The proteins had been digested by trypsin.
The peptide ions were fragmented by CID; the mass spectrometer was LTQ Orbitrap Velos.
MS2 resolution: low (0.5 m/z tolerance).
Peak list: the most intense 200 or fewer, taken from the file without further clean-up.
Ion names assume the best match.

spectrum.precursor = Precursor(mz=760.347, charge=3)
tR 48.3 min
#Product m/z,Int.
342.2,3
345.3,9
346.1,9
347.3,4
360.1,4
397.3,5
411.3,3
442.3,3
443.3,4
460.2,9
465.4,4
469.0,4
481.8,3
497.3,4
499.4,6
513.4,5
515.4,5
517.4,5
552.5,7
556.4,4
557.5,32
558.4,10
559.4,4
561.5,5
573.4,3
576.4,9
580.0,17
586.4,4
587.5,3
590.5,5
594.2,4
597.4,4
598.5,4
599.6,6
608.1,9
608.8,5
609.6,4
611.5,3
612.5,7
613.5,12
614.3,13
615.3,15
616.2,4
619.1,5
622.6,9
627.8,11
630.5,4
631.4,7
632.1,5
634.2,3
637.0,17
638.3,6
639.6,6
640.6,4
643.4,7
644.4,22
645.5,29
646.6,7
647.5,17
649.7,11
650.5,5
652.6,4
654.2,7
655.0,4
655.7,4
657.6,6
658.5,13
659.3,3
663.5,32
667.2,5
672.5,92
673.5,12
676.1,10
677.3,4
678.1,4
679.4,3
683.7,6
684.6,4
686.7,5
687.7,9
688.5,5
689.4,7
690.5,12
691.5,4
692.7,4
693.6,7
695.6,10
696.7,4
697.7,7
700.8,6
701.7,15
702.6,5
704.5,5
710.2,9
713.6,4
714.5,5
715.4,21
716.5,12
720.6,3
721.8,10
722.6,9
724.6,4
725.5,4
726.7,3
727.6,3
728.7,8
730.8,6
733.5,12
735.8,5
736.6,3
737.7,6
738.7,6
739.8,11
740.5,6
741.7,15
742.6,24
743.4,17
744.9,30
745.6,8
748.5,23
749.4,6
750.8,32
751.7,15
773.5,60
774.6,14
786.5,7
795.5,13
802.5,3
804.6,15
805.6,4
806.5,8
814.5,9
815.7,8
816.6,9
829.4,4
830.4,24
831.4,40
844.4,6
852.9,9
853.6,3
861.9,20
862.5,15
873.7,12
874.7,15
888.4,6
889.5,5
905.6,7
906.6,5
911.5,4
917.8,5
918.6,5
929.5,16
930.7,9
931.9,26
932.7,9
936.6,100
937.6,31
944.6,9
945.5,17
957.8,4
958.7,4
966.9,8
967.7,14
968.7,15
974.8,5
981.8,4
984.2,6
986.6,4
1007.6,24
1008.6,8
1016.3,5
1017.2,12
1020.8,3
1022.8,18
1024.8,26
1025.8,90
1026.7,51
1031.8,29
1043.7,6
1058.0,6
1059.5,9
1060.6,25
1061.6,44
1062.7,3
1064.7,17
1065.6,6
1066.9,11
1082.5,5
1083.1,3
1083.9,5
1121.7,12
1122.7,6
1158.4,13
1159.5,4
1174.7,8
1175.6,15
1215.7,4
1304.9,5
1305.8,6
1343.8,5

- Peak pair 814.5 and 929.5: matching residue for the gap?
  Observed difference: 115.0. Matching residue: aspartate (D). Residue mass: 115.0.

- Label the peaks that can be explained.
  936.6 y8, 672.5 y6, 773.5 y7, 557.5 y5, 663.5 b15-H2O(2+), 937.6 y8 iso1, 1031.8 b21(2+), 1007.6 y9, 861.9 b18(2+), 1064.7 y10, 580.0 b12(2+), 647.5 y13(2+), 637.0 b14(2+), 929.5 b9, 804.6 b17(2+), 774.6 y7 iso1, 1121.7 y11, 733.5 y15(2+), 673.5 y6 iso1, 676.1 y14(2+), 558.4 y5 iso1, 814.5 b8, 1008.6 y9 iso1, 1043.7 b11, 1065.6 y10 iso1, 1122.7 y11 iso1, 586.4 b6, 1215.7 b13, 986.6 b10

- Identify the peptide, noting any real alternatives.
  VGGKEDDLDGGDGGAYTDPLEAK
How sure: 99%